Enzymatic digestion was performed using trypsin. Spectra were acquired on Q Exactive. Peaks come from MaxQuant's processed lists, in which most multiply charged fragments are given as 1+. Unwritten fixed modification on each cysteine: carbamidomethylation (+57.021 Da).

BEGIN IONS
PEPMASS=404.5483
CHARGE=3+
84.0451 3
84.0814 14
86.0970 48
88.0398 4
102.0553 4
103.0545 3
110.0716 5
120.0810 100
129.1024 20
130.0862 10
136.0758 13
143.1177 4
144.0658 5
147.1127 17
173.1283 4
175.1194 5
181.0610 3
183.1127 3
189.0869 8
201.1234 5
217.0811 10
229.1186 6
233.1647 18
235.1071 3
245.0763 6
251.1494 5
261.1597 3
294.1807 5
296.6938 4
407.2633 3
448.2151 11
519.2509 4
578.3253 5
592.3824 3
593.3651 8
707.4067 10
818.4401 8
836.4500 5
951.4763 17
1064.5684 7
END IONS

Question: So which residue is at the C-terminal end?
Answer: K = lysine.

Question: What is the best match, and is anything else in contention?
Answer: {"FLDEDGKFIK": 0.98}

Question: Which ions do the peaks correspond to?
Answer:
84.0451 → E-H2O immonium
84.0814 → K-NH3 immonium
86.0970 → L/I immonium
88.0398 → D immonium
102.0553 → E immonium
120.0810 → F immonium
129.1024 → y1-H2O
130.0862 → y1-NH3
147.1127 → y1
201.1234 → int. LD-CO
217.0811 → int. DE-CO
229.1186 → int. LD
233.1647 → a2
245.0763 → int. DE
261.1597 → b2
296.6938 → y5++
407.2633 → y3
448.2151 → int. DGKF
592.3824 → y5
707.4067 → y6
818.4401 → y7-H2O
836.4500 → y7
951.4763 → y8
1064.5684 → y9

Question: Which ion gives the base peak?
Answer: Assignment for m/z 120.0810: F immonium, i.e. the immonium ion of phenylalanine.

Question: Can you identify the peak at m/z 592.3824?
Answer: m/z 592.3824, ion y5, the last 5 residues (GKFIK), charge 1+.

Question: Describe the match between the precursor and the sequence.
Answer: Error -0.3 ppm vs. calculated m/z 404.5484.